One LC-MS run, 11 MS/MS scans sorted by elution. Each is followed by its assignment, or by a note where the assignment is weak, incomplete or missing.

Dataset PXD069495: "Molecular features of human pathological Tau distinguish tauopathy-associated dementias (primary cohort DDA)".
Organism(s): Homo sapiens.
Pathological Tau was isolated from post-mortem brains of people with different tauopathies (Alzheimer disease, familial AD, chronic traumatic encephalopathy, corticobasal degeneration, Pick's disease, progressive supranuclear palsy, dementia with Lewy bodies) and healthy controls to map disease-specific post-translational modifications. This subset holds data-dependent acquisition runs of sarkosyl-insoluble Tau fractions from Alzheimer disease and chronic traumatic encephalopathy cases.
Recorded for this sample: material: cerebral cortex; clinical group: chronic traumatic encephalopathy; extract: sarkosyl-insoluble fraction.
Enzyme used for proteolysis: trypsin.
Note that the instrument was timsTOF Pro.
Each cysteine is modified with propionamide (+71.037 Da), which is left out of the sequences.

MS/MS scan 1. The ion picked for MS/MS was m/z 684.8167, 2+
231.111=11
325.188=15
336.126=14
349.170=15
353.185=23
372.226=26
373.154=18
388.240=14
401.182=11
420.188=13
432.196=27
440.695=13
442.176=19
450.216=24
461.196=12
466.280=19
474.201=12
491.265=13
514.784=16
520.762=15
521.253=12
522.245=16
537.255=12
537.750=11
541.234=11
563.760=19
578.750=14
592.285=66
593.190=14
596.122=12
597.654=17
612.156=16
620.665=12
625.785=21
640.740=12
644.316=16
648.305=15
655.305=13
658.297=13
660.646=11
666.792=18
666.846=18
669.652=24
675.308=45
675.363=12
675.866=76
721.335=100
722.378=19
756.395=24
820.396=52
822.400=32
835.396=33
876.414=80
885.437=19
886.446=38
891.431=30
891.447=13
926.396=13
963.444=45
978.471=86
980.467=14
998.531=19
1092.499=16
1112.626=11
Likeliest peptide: AATM[Oxidation]SAVEAATCR
Probability correct: 0.99
Ions assigned:
- y(6), 721.34
- y(9), 978.47
- y(5), 592.29
- y(7), 820.40
- y(8), 891.43
- y(3), 450.22
- b(4)-H2O, 373.15
- b(7), 648.31
- y(2), 349.17
- TM[Oxidation]S internal, 336.13
- y(4), 521.25

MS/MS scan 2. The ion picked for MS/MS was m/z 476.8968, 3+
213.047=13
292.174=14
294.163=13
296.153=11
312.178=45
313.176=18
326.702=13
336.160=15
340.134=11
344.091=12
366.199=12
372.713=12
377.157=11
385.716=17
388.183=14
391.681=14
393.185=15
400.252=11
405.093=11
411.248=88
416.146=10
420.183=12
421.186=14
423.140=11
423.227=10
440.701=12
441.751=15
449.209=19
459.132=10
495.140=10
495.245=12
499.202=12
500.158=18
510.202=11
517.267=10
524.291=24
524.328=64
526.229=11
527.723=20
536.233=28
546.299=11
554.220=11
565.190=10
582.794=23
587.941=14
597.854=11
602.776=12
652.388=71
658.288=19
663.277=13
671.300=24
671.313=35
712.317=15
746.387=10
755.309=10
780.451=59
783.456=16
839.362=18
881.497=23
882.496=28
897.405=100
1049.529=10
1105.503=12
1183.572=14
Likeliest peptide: MNDDATQQLVHR selected as M+1
Probability correct: 0.80
Runners-up: other (confidence 0.20)
Ions assigned:
- y(3), 411.25
- y(5), 652.39
- y(4), 524.33
- y(6), 780.45
- y(2), 312.18
- y(7) M+1, 882.50
- y(10)-H2O^2, 582.79
- y(7), 881.50
- y(5)^2, 326.70
- b(3)-NH3, 344.09

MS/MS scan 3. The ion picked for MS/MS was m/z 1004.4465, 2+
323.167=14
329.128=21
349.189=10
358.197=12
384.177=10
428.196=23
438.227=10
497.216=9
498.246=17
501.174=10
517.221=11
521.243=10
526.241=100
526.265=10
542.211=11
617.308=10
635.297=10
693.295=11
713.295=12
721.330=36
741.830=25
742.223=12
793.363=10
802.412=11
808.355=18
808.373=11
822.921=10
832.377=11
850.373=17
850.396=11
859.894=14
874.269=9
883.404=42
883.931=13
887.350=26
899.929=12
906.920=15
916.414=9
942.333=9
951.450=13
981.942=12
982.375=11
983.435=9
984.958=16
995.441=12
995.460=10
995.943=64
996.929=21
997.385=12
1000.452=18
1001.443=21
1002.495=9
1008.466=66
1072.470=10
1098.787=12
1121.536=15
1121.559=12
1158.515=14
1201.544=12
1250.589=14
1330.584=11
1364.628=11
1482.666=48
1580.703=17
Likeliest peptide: GPCVSENEIGTGGTCQWK
Probability correct: 0.99
Ions assigned:
- y(9), 1008.47
- precursor-NH3^2, 995.94
- b(8), 887.35
- b(4), 428.20
- b(3), 329.13
- b(9), 1000.45
- y(14), 1580.70
- y(10), 1121.54
- b(11), 1158.52
- y(11), 1250.59
- y(8), 951.45
- precursor-H2O^2, 995.44
- y(12), 1364.63
- y(7)-H2O, 832.38
- y(7), 850.40
- y(6), 793.36
- y(4), 635.30
- b(5)-H2O, 497.22

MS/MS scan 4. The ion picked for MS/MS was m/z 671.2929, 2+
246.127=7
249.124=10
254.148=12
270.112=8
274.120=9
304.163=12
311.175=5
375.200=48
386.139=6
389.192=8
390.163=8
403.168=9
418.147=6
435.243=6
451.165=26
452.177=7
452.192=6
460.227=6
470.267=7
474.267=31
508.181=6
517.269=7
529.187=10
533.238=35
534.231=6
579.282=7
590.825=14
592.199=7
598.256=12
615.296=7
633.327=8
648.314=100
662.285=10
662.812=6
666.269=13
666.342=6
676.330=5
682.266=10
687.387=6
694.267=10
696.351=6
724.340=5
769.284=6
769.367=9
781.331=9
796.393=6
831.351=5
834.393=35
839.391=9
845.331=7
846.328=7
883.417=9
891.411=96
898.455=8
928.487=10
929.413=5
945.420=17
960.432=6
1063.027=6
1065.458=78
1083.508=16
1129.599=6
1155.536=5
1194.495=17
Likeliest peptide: FECGWCVAER
Probability correct: 0.99
Ions assigned:
- y(5), 648.31
- y(7), 891.41
- y(8), 1065.46
- y(3), 375.20
- y(8)^2, 533.24
- y(6), 834.39
- y(4), 474.27
- b(3), 451.17
- y(9), 1194.50
- a(5), 666.27
- y(2), 304.16
- a(2), 249.12
- precursor-H2O^2, 662.29
- b(5), 694.27
- CV internal, 274.12
- CGWC internal, 592.20
- CV-CO internal, 246.13
- b(4), 508.18

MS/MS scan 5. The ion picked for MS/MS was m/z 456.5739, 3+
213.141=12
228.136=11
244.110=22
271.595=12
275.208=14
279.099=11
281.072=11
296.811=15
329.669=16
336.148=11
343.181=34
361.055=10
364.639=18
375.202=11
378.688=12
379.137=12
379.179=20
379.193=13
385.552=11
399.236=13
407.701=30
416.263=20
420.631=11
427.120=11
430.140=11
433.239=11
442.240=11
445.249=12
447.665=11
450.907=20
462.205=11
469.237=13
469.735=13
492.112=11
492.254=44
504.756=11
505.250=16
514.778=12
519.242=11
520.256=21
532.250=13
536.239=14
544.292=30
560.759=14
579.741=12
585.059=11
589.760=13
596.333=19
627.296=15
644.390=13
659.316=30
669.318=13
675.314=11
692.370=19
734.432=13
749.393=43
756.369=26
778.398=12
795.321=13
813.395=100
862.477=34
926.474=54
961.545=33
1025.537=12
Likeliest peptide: VGWVLGPDHIM[Oxidation]K
Probability correct: 0.99
Ions assigned:
- y(7), 813.40
- y(8), 926.47
- y(7)-CH4SO, 749.39
- b(3), 343.18
- y(8)-CH4SO, 862.48
- y(9)-CH4SO, 961.55
- y(5), 659.32
- y(4), 544.29
- y(6), 756.37
- precursor-NH3^3, 450.91
- y(6)-CH4SO, 692.37
- WVL internal, 399.24
- y(9), 1025.54
- y(6)^2, 378.69
- b(4), 442.24
- y(9)-NH3^2, 504.76

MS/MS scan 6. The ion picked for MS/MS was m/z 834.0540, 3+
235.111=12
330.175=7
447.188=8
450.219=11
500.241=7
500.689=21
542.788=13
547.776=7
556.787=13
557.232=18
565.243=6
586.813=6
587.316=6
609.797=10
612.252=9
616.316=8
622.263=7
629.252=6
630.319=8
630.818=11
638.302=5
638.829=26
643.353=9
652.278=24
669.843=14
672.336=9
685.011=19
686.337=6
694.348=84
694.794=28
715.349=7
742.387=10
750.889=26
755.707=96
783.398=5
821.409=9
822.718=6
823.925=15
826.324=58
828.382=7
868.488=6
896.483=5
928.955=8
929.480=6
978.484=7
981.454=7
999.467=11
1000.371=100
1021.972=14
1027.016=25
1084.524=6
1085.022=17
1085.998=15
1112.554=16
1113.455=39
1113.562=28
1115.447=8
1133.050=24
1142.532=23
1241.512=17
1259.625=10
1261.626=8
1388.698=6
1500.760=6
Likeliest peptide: SEIEGRPETIFQLCCSDSESK
Probability correct: 0.99
Ions assigned:
- y(8), 1000.37
- b(12)^2, 694.35
- y(7), 826.32
- y(9), 1113.46
- y(11)^2, 694.79
- b(13)^2, 750.89
- y(6), 652.28
- y(19)^2, 1142.53
- y(8)^2, 500.69
- y(9)^2, 557.23
- y(10), 1241.51
- b(10), 1112.55
- y(18)^2, 1086.00
- b(10)^2, 556.79
- b(11)^2 M+1, 630.82
- b(9), 999.47
- y(4), 450.22
- b(11), 1259.63
- y(10)-H2O^2, 612.25
- b(6), 672.34
- b(11)^2, 630.32
- b(9)-H2O, 981.45
- b(9)^2, 500.24
- b(10)-H2O^2, 547.78
- b(13), 1500.76
- y(5), 565.24

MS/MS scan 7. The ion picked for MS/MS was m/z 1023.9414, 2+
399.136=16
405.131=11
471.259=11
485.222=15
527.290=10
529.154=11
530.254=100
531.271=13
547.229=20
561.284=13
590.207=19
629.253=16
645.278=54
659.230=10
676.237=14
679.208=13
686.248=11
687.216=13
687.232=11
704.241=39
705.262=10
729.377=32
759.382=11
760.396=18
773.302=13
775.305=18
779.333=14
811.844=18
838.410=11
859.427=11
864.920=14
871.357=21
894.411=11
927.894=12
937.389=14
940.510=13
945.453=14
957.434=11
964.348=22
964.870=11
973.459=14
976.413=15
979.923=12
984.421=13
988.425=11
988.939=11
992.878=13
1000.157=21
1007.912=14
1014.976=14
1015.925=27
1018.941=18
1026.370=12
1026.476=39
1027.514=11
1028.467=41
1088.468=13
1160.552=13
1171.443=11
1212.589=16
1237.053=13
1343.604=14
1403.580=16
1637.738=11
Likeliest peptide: WNDNCPSWNTIDPEER
Probability correct: 0.90
Ions assigned:
- y(4), 530.25
- y(5), 645.28
- b(5), 704.24
- b(3)-NH3, 399.14
- y(8), 973.46
- y(11), 1343.60
- b(5)-NH3, 687.22
- y(7), 859.43
- b(9)-NH3, 1171.44
- b(5)-H2O, 686.25

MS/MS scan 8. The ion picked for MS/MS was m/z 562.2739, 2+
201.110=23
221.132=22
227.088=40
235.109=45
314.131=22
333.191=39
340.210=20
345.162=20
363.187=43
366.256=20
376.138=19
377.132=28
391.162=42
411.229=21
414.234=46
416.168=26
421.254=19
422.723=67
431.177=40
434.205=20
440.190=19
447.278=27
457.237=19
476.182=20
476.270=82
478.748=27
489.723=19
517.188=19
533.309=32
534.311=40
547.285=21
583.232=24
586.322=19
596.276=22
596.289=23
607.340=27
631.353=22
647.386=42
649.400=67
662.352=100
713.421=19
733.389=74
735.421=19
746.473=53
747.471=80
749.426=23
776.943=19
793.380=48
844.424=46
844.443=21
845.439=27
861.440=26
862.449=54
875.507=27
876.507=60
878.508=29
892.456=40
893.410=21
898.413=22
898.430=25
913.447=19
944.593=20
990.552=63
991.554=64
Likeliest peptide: DFQAWLDTK
Probability correct: 0.99
Ions assigned:
- y(5), 662.35
- y(4), 476.27
- y(6), 733.39
- y(7)-NH3, 844.42
- a(2), 235.11
- y(3), 363.19
- b(3), 391.16
- y(7), 861.44

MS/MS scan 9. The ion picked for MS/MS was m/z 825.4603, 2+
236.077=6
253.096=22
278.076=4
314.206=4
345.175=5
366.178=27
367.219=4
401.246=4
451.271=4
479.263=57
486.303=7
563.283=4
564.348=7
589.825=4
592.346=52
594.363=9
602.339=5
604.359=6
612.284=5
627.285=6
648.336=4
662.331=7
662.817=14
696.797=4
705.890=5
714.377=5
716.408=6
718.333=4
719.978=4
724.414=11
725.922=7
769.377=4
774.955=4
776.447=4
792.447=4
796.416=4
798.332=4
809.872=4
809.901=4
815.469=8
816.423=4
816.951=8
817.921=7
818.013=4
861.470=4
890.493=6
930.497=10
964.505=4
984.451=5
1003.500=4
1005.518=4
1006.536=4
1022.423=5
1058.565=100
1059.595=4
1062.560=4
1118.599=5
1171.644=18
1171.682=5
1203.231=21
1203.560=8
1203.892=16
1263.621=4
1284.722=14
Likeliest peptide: DHILLPTSICPITR
Probability correct: 0.90
Ions assigned:
- y(9), 1058.57
- b(4), 479.26
- b(5), 592.35
- b(3), 366.18
- b(2), 253.10
- y(10), 1171.64
- y(11), 1284.72
- precursor-NH3^2, 816.95
- y(4), 486.30
- a(5), 564.35

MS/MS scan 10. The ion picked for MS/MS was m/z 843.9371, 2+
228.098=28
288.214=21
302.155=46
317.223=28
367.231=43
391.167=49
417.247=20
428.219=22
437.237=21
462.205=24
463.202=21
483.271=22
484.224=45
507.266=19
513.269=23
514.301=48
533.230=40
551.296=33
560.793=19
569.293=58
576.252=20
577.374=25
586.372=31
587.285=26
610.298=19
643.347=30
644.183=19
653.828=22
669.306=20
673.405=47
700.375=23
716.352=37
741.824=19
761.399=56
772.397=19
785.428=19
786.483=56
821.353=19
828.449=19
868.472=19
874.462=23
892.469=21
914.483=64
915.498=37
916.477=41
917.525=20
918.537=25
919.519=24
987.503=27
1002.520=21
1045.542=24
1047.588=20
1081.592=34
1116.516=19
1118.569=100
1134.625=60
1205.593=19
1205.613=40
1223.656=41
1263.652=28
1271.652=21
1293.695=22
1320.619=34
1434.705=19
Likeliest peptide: VDVVCLASLSDPELR
Probability correct: 0.90
Ions assigned:
- y(4), 514.30
- y(8), 916.48
- y(6), 716.35
- y(9), 987.50
- b(5), 587.29
- b(6), 700.38
- y(3), 417.25
Probably co-isolated: AVMIDLEPTVVDEVR, 2+, precursor 843.45. Ions: b(3) 302.16, b(6) 643.35, b(7) 772.40, y(11) 1271.65

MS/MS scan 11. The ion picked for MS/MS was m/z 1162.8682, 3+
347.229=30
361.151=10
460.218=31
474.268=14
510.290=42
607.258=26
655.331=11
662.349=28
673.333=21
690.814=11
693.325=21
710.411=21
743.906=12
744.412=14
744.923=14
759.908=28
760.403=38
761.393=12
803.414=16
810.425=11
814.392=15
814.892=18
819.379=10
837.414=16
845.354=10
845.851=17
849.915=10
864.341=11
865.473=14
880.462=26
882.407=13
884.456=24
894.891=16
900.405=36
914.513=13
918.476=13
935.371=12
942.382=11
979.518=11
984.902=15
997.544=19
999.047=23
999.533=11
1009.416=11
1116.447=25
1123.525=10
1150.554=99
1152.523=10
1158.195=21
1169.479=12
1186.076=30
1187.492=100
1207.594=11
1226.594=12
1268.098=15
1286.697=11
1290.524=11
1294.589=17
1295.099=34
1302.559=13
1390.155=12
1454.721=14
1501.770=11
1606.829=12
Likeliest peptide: SSWVM[Oxidation]TCAYAPSGNFVACGGLDNICSIYSLK
Probability correct: 0.90
Ions assigned:
- b(10), 1187.49
- y(21)^2, 1150.55
- y(4), 510.29
- b(4), 460.22
- y(3), 347.23
- y(22)^2, 1186.08
- b(5), 607.26
- b(9), 1116.45
- y(7), 884.46
- y(6), 710.41
- y(8), 997.54
- y(14)^2 M+1, 814.89
- y(14)^2, 814.39
- b(10)-H2O, 1169.48
- b(8)-H2O, 935.37
- y(10), 1226.59
- y(25)^2, 1390.16
- b(7)-H2O, 864.34
- y(8)-H2O, 979.52
- b(3), 361.15
- y(15)^2, 849.92